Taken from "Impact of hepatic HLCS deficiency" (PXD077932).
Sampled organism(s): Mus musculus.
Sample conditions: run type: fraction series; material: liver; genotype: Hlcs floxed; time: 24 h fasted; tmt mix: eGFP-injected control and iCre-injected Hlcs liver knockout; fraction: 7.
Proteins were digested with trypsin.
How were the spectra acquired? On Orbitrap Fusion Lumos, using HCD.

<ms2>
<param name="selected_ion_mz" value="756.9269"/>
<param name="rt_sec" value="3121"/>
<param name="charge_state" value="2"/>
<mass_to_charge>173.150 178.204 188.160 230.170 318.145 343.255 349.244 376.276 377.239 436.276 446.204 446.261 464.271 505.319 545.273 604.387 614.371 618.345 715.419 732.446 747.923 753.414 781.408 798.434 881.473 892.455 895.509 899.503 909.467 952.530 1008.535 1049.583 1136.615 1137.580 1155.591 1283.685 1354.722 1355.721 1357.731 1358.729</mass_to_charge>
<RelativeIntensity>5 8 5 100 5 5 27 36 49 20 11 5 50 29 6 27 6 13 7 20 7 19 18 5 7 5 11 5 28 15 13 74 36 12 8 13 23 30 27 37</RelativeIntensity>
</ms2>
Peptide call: [TMT6plex]-FSPGYQVEK[TMT6plex] (99%)
Theoretical neutral mass: 1511.8390 Da | Precursor mass error: +0.2 ppm | Protein match: UDP-glucuronosyltransferase (Ugt2b35, Q8BJL9) | Location: 174-182 | Taxon: Mus musculus | Precursor neutral mass: 1511.839 Da | Stretches of unproven order: none
Annotation: [(230.170, "tag ion"), (318.145, "PGY internal"), (349.244, "a1+"), (376.276, "y1+"), (377.239, "b1+"), (436.276, "a2+"), (446.204, "PGYQ internal"), (446.261, "b2-H2O+"), (464.271, "b2+"), (505.319, "y2+"), (545.273, "PGYQV internal"), (604.387, "y3+"), (618.345, "b4+"), (715.419, "y4-NH3+"), (732.446, "y4+"), (747.923, "p-H2O++"), (753.414, "a5+"), (781.408, "b5+"), (881.473, "a6+"), (895.509, "y5+"), (909.467, "b6+"), (952.530, "y6+"), (1008.535, "b7+"), (1049.583, "y7+"), (1136.615, "y8+"), (1137.580, "b8+")]